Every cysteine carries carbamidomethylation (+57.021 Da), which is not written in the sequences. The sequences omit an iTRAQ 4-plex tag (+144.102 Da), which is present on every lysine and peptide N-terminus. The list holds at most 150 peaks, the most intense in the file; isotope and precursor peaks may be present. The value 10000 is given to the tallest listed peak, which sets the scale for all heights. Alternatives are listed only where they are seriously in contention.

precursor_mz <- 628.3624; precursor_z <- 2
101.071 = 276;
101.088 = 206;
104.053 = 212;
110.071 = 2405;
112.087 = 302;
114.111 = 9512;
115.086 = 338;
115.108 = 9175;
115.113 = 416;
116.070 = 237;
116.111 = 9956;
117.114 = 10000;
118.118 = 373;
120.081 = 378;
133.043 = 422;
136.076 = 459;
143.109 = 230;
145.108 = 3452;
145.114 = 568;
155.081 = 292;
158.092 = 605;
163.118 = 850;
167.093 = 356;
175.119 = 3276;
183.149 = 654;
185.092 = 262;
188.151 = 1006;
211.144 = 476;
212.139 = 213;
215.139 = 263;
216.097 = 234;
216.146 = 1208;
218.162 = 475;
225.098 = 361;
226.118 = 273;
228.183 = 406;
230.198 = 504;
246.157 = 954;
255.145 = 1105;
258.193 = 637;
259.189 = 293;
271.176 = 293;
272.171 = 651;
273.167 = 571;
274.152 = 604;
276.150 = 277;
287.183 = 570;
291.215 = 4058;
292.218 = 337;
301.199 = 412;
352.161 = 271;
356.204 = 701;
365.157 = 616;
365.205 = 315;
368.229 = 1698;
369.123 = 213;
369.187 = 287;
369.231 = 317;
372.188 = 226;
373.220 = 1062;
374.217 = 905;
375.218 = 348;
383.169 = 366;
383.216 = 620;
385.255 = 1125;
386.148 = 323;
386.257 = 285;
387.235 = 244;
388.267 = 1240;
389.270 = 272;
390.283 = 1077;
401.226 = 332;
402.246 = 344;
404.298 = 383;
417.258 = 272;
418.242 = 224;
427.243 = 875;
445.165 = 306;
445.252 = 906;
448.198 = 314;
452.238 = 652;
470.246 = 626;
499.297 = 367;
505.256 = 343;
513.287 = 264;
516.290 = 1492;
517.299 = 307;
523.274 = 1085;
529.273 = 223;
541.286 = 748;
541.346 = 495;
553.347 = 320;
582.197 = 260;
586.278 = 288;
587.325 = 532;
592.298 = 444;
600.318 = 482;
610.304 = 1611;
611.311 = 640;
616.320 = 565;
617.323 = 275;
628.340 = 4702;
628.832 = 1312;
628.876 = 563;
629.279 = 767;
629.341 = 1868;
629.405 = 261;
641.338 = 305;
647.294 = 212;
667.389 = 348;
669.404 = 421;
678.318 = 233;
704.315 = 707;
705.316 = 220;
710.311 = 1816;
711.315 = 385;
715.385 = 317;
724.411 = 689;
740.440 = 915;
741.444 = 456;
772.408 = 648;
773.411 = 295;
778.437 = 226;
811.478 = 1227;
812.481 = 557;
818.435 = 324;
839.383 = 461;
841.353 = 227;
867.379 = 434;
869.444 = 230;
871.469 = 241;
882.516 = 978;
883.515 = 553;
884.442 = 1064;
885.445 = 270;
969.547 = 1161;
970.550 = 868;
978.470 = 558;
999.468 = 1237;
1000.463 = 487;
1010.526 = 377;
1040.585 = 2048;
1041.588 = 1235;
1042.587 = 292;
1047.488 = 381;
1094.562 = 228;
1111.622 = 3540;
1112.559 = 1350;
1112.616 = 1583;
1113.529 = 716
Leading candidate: AASAAAQGVPLR - 0.99
PTMs: only the fixed ones
Chemical formula: C51[13C]3H94N17[15N]O16
Mass error: -5.1 ppm
Bonds covered: 10 of 11
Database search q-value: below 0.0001
Measured neutral mass: 1254.710 Da
Peak labels: 175.119 y1; 385.255 y3; 541.346 y5; 669.404 y6; 740.440 y7; 811.478 y8; 882.516 y9; 969.547 y10; 1040.585 y11; 216.146 b1; 287.183 b2; 374.217 b3; 445.252 b4; 516.290 b5; 587.325 b6; 715.385 b7; 772.408 b8; 871.469 b9; 158.092 y1-17; 271.176 y2-17; 368.229 y3-17; 356.204 b3-18; 427.243 b4-18; 188.151 a1; 259.189 a2; 417.258 a4; 101.071 imm. Q; 112.087 imm. R-17; 145.108 whole tag; 114.111 reporter ion; 115.108 reporter ion; 115.113 reporter ion; 116.111 reporter ion; 117.114 reporter ion; 118.118 reporter ion 13C; 369.231 y3-17 13C; 375.218 b3 13C; 386.257 y3 13C; 741.444 y7 13C; 773.411 b8 13C; 812.481 y8 13C; 883.515 y9 13C; 970.550 y10 13C; 1041.588 y11 13C; 1042.587 y11 13C2

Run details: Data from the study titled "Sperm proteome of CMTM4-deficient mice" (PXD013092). The sample comes from Mus musculus. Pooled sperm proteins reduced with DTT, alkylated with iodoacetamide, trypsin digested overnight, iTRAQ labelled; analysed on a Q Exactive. Sample details: material: sperm; itraq mix: Cmtm4 knockout and wild type. The sample was digested using trypsin. The instrument in this experiment was Q Exactive.